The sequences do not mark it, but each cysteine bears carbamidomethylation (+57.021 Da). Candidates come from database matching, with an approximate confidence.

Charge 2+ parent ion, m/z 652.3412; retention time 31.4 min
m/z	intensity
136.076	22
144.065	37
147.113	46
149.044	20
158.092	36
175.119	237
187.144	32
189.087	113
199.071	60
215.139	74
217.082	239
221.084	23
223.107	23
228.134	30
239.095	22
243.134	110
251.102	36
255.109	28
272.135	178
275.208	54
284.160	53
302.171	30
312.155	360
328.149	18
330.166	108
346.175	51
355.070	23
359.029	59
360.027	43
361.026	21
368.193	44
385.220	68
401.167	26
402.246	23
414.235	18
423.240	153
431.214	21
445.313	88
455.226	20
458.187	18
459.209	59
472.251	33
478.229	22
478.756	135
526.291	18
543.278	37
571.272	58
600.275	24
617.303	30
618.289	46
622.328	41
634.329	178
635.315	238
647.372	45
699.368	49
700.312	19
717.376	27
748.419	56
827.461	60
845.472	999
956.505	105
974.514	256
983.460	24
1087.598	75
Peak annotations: y1+ +K at 147.11, y2+ +K at 275.21, y4+ +GI at 445.31, y6+ +SD at 647.37, y7+ +T at 748.42, y8+ +P at 845.47, y8++ at 423.24, y9+ +E at 974.51, y10+ +I at 1087.60, b2+ +DT at 217.08, b3+ +I at 330.17, b4+ +E at 459.21, y8-H2O+ at 827.46, y8-H2O++ at 414.24, y9-H2O+ at 956.51, y9-H2O++ at 478.76, b2-H2O+ at 199.07, b3-H2O+ at 312.16, a2+ at 189.09, a3+ at 302.17, a4+ at 431.21, internal-TI-CO at 187.14, internal-TI at 215.14, internal-IE at 243.13, internal-EPT at 328.15, internal-PTSD at 401.17, internal-PTSDG at 458.19, internal-PTSDGI at 571.27
Candidate sequences:
1. DTIEPTSDGIKK: near certain
PTMs: none | Precursor error: +0.9 ppm | Share of listed intensity explained: 64% | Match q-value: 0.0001 | Protein match: Peroxiredoxin (EHI_123390, B1N5A8) | Observed mass: 1302.668 Da | Residues the ladder does not order: D1-T2, S7-D8, G9-I10

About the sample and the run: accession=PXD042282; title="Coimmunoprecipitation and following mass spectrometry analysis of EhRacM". Origin (species): Entamoeba histolytica HM-1:IMSS. The sample: strain: HM-1:IMSS; material: trophozoites; genotype: empty vector (pEhEx-HA mock); treatment: DSP crosslinking; medium: BIS medium; extract: anti-HA co-immunoprecipitation eluate. The protein sample was treated with trypsin for digestion. Spectrometer: Orbitrap Fusion Lumos.